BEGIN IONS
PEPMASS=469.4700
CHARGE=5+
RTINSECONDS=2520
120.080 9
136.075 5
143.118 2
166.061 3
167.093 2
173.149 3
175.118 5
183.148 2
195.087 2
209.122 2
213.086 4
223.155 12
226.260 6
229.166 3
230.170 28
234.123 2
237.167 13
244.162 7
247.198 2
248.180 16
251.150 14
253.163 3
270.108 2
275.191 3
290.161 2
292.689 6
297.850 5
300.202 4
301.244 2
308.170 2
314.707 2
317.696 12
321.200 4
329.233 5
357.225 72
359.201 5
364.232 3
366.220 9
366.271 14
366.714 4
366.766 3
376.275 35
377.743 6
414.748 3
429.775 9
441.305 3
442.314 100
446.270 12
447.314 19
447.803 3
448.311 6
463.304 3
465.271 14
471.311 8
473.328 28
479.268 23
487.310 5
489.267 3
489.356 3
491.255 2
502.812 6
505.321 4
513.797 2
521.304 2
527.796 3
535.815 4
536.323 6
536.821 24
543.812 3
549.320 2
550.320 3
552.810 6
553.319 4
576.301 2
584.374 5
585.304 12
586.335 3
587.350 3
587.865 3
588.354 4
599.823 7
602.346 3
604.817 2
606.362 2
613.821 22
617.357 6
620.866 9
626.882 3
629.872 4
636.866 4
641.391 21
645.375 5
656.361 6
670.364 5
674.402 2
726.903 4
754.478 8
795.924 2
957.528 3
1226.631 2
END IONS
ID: (+229.16)-TRFPPEPN(+0.98)GILHIGHAK(+229.16) (0.99)
Mods: a TMT 6/10/11-plex tag on the N-terminus, deamidation on N8 and a TMT 6/10/11-plex tag on K17; Chemical formula: C102[13C]8H173N27[15N]2O27; Theoretical neutral mass: 2342.3265 Da; Precursor mass error: -5.5 ppm; Bonds covered: 15 of 16; Protein: Glutamine--tRNA ligase (QARS1, P47897); Protein positions: 266-282; Taxon: Homo sapiens; Neutral mass: 2342.314 Da
Annotated peaks: 120.08 (F immonium); 167.09 (GH-CO internal); 195.09 (GH internal); 213.09 (PN(+0.98) internal); 223.16 (LH-CO internal); 230.17 (tag ion); 244.16 (b2 2+); 251.15 (LH internal); 270.11 (PN(+0.98)G internal); 292.69 (y3 2+); 297.85 (y6 3+); 308.17 (HIG internal); 317.70 (b3 2+); 321.20 (y4 2+); 364.23 (ILH internal); 366.22 (b4 2+); 376.28 (y1); 377.74 (y5 2+); 414.75 (b5 2+); 446.27 (y6 2+); 447.31 (y2); 479.27 (b6 2+); 487.31 (b2); 502.81 (y7 2+); 527.80 (b7 2+); 576.30 (b8-H2O 2+); 584.37 (y3); 585.30 (b8 2+); 587.87 (y9 2+); 604.82 (b9-H2O 2+); 613.82 (b9 2+); 617.36 (b3-NH3); 636.87 (y10-NH3 2+); 641.39 (y4); 645.38 (y10 2+); 670.36 (b10 2+); 726.90 (b11 2+); 754.48 (y5); 957.53 (b6); 1226.63 (b9)

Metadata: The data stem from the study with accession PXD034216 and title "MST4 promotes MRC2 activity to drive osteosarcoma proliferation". Biological source: Homo sapiens. Sample conditions: strain: SaOS-2; material: osteosarcoma cells; tmt mix: MST4 overexpression and empty vector control, three replicates each. Proteins were proteolysed with trypsin. The spectra come from Orbitrap Fusion, and fragmentation was by HCD.